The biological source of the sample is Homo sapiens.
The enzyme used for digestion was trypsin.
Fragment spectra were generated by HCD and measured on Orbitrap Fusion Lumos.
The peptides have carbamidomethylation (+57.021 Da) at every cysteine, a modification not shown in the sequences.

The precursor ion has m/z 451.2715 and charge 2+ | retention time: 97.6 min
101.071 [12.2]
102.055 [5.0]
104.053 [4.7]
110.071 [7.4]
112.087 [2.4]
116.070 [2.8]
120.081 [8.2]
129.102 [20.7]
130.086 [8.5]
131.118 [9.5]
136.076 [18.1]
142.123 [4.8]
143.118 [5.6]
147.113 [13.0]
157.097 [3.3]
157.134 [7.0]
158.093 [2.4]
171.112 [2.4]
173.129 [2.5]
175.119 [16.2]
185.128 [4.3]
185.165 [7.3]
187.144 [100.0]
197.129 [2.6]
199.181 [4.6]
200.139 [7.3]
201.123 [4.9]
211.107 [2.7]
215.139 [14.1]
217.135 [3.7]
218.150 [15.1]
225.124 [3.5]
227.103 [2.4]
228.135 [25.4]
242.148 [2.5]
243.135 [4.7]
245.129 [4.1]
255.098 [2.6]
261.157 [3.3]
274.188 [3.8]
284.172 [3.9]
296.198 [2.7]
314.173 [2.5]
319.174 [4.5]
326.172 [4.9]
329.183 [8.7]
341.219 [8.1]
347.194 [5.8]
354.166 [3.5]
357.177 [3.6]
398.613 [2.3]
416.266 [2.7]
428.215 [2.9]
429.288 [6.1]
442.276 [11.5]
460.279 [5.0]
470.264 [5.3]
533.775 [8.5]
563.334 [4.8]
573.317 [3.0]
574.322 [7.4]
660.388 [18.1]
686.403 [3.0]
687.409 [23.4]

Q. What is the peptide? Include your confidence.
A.
1) TILNLEAK: almost certain

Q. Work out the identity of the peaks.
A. {"a2": 187.144, "y6": 687.409, "y1-H2O": 129.102, "y2": 218.150, "b2": 215.139, "y1": 147.113, "y3-H2O": 329.183, "y1-NH3": 130.086, "internal ILN": 341.219, "y5": 574.322, "y2-H2O": 200.139, "y3": 347.194, "internal LNLE": 470.264, "y4": 460.279, "imm. E": 102.055, "y2-NH3": 201.123, "internal NLE": 357.177, "internal NLEA": 428.215, "b2-H2O": 197.129, "internal LEA": 314.173}

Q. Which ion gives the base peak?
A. It is a2 at m/z 187.144: the first 2 residues (TI), charge 1+, minus CO.